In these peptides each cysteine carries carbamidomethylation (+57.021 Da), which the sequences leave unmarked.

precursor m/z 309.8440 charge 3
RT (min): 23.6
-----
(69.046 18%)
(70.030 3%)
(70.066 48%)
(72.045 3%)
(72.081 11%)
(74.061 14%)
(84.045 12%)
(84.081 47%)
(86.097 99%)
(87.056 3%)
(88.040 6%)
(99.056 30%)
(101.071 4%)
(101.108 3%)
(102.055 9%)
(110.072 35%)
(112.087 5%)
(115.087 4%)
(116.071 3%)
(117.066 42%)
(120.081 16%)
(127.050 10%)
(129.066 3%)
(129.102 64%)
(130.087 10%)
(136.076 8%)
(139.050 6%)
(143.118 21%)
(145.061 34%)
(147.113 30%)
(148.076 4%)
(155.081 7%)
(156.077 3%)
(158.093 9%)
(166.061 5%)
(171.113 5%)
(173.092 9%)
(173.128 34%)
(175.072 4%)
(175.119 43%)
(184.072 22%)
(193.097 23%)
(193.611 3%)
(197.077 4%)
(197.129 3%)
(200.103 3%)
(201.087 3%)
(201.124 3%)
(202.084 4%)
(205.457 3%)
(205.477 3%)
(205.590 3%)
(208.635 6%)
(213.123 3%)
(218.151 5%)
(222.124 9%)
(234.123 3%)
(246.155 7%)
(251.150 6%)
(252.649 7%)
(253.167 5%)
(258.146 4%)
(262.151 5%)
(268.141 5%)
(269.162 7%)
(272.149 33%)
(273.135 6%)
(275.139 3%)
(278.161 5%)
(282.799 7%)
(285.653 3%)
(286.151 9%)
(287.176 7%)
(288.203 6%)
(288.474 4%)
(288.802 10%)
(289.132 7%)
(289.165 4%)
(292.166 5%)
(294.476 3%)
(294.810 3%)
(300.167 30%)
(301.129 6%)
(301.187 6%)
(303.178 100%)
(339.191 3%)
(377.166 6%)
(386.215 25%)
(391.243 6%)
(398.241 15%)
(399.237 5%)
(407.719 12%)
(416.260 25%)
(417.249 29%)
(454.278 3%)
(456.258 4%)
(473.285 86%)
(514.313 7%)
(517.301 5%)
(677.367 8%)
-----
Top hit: LHYKPNR, probability 99%
Molecular formula: C42H66N14O10
Error: +1.7 ppm
Intensity explained: 29%
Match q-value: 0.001
Protein: Zinc finger protein 414 (ZNF414, Q96IQ9)
Location: 168-174
Fragment ions:
imm(P) 70.066
imm(K-NH3) 84.081
imm(L/I) 86.097
imm(N) 87.056
imm(K) 101.108
imm(H) 110.072
imm(R-NH3) 112.087
imm(Y) 136.076
y1-NH3 158.093
y1 175.119
y3^2 193.611
b2 251.150
y6^3 272.149
y2 289.165
y5^2 339.191
y3 386.215
y6^2 407.719
y4 514.313
y5 677.367

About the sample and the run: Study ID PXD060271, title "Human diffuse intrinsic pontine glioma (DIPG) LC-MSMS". The material is from Homo sapiens. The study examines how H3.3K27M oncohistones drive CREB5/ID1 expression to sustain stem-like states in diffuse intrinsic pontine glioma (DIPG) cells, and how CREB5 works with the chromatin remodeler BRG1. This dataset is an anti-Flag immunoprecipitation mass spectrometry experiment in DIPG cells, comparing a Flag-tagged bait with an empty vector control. Conditions of this sample: material: cells; extract: anti-Flag immunoprecipitation. Cleavage enzyme: trypsin. Measured on Q Exactive HF (HCD).